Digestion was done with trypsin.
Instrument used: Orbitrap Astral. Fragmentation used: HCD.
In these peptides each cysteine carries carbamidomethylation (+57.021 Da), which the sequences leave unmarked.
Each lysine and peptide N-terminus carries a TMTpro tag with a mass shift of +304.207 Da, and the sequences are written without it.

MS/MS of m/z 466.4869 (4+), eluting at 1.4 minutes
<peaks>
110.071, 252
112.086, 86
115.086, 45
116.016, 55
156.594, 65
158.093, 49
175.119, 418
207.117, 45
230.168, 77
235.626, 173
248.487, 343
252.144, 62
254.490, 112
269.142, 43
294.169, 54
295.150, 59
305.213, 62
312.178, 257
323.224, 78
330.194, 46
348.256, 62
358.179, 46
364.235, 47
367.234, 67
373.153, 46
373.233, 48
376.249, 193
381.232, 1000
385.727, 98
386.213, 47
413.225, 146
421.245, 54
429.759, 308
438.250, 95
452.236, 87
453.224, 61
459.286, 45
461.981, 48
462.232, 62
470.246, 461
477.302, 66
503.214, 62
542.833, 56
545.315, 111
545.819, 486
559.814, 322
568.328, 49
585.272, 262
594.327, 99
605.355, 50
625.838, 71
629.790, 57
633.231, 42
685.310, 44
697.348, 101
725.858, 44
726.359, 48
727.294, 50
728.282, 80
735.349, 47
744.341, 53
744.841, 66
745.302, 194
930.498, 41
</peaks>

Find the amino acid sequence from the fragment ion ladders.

At charge 4+, a precursor m/z of 466.4869 gives a neutral mass of 1861.918 Da.

y-ion series, C-terminus onward, starting at 19.018 (water plus a proton):
y1 175.119: +156.101 = R
y2 312.178: +137.059 = H
y3 413.225: +101.047 = T
y4 470.246: +57.021 = G
y5 585.272: +115.026 = D
y6 745.302: +160.030 = C(+57.02)
Delta (MH+ - last y): 1117.62 = a gap, left open

The b series goes from the N-terminus, and its starting value is a proton (1.007):
b1 376.249: +375.242 = A with the terminal +304.21
b2 477.302: +101.053 = T
b3 605.355: +128.053 = Q

Between the cleavages of b 605.355 and y 745.302, by the precursor mass: 513.28 = a gap, left open

Together the steps give ATQ<513.28>CDGTHR, with each open stretch written as its mass.

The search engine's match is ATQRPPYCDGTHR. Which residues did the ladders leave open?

513.28 = RPPY (calculated 513.270)
Peptide mass: 1861.918 Da (calculated).

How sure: secure
Fragment annotation: 110.071 [imm(H)]; 112.086 [imm(R-NH3)]; 156.594 [y2²⁺]; 158.093 [y1-NH3]; 175.119 [y1]; 207.117 [y3²⁺]; 235.626 [y4²⁺]; 294.169 [y2-H2O]; 295.150 [y2-NH3]; 305.213 [cleaved tag]; 312.178 [y2]; 348.256 [a1]; 373.153 [y6²⁺]; 376.249 [b1]; 381.232 [b4²⁺]; 386.213 [internal TQR]; 413.225 [y3]; 421.245 [b5-NH3²⁺]; 429.759 [b5²⁺]; 452.236 [y4-H2O]; 453.224 [y4-NH3]; 459.286 [b2-H2O]; 461.981 [p-H2O⁴⁺]; 462.232 [p-NH3⁴⁺]; 470.246 [y4]; 477.302 [b2]; 503.214 [y8²⁺]; 559.814 [b7²⁺]; 585.272 [y5]; 605.355 [b3]; 629.790 [y10²⁺]; 633.231 [internal PPYCD]; 685.310 [y11-NH3²⁺]; 697.348 [b9²⁺]; 725.858 [b10²⁺]; 726.359 [b10²⁺+i]; 727.294 [y6-H2O]; 728.282 [y6-NH3]; 744.341 [y12²⁺]; 744.841 [y12²⁺+i]; 745.302 [y6]